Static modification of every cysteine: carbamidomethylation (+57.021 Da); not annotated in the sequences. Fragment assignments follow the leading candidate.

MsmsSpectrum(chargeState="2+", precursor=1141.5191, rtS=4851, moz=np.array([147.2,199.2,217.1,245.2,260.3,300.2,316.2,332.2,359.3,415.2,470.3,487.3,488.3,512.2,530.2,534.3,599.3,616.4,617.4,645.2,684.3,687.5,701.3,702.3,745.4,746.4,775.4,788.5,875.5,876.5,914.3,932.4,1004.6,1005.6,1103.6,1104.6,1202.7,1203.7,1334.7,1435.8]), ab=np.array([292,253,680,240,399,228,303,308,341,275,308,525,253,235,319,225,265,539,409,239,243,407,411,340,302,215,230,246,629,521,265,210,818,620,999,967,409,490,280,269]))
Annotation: 1103.6 -> y10 | 1004.6 -> y9 | 217.1 -> b2 | 875.5 -> y8 | 1005.6 -> y9+i | 616.4 -> y5 | 487.3 -> y4 | 701.3 -> b7-18 | 1202.7 -> y11 | 687.5 -> y6 | 260.3 -> y2 | 359.3 -> y3 | 530.2 -> b5-18 | 470.3 -> y4-17 | 147.2 -> y1 | 415.2 -> b4-18 | 199.2 -> b2-18 | 788.5 -> y7 | 645.2 -> b6-17 | 300.2 -> b3-18 | 932.4 -> b9-17
ID: ESTDDNGETMVVESTAEQVLK (99%)
Mods: none
Molecular formula: C92H152N24O41S
Calculated mass: 2281.0268 Da
Precursor mass error: -1.4 ppm
Neutral mass: 2281.024 Da
Order not fixed by the main ion series: E1-S2, T3-M10

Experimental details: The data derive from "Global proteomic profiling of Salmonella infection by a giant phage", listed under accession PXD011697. The sample: organism: Salmonella enterica serovar Typhimurium; material: cells; medium: M9CA medium with glucose. Proteolytic enzyme: trypsin. Instrument used: Orbitrap Fusion Lumos. Low-resolution MS/MS; allow 0.5 m/z on fragment masses.